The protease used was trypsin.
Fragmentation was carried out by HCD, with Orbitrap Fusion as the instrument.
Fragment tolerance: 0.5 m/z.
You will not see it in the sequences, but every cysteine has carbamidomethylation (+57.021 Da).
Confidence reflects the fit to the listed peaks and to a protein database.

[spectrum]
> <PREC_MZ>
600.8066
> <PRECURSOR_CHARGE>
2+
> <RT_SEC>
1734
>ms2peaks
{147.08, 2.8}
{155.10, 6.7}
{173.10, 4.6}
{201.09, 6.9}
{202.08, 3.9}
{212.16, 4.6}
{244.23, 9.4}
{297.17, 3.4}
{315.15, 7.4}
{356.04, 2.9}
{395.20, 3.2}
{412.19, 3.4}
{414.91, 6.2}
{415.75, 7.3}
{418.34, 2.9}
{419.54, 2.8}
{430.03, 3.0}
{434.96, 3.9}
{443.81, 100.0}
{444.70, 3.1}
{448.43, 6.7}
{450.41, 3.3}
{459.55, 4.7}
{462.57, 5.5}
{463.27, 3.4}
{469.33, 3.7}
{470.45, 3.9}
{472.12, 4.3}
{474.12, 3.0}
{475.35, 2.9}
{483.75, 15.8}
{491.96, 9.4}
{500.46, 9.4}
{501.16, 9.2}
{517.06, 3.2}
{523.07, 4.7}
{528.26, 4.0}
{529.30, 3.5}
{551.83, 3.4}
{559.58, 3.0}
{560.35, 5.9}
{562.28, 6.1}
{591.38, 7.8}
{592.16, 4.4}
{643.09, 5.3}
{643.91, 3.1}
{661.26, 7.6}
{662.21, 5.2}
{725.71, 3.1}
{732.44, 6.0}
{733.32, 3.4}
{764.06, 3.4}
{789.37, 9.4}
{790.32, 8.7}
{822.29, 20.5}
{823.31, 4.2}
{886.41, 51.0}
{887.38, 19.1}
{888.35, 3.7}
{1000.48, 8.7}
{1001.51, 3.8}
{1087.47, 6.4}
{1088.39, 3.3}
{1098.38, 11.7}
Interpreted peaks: y1 +K at 147.08, y2 +P at 244.23, y5 +M[+15.9949]GN at 562.28, y6 +V at 661.26, y7 +A at 732.44, y8 +G at 789.37, y9 +P at 886.41, y9++ at 443.81, y10 +N at 1000.48, y10++ at 501.16, y11 +S at 1087.47, b2 +LS at 201.09, b3 +N at 315.15, b4 +P at 412.19, b5 +G at 469.33, b3-H2O at 297.17, a2 at 173.10, y7 M+1 at 733.32, y9 M+1 at 887.38, y10 M+1 at 1001.51, y11 M+1 at 1088.39
Proposed peptides:
  LSNPGAVM[+15.9949]GNPK	99%
Mods: oxidation on M8 | Mass error: +1.5 ppm | Matched intensity: 54% | Bond coverage: 9 of 11 | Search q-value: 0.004 | Neutral mass: 1199.599 Da | Specificity: one end was not made by the enzyme | Order not shown by the fragments: M8-N10